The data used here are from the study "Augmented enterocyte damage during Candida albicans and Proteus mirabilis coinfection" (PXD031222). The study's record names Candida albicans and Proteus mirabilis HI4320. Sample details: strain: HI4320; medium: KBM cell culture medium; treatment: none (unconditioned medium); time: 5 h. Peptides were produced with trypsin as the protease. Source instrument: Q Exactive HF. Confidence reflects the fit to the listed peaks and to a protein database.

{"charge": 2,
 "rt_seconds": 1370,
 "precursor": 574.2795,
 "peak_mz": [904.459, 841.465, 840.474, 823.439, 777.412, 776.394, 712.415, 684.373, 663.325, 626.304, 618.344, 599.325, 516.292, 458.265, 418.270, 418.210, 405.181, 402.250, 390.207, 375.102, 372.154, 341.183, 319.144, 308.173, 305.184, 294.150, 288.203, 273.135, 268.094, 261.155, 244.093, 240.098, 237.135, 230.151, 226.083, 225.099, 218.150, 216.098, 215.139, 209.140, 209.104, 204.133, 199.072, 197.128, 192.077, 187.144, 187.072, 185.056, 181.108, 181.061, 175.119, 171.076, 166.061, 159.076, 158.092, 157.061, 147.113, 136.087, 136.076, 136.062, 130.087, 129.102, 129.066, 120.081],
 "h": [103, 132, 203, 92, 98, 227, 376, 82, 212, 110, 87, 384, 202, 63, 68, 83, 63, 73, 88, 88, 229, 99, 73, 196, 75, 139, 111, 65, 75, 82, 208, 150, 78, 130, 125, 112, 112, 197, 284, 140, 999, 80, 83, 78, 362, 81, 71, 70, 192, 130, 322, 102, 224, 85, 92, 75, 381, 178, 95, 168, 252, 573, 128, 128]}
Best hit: NEQLM[+15.9949]NNIR
Est. probability: 99%
Modified residues: oxidation on M5 | Elemental formula: C45H78N16O17S | Intensity explained: 29% | Bond coverage: 7 of 8 | Source protein: Trigger factor (tig, B4EU52) | Residues: 391-399 | Taxon: Proteus mirabilis | Observed mass: 1146.544 Da
Matched peaks: y1 at 175.119; y2 at 288.203; y3 at 402.250; y4 at 516.292; y5 at 663.325; y6 at 776.394; y7 at 904.459; b2 at 244.093; b3 at 372.154; y1-NH3 at 158.092; y5-CH4SO at 599.325; y6-CH4SO at 712.415; y7-CH4SO at 840.474; b2-H2O at 226.083; a2 at 216.098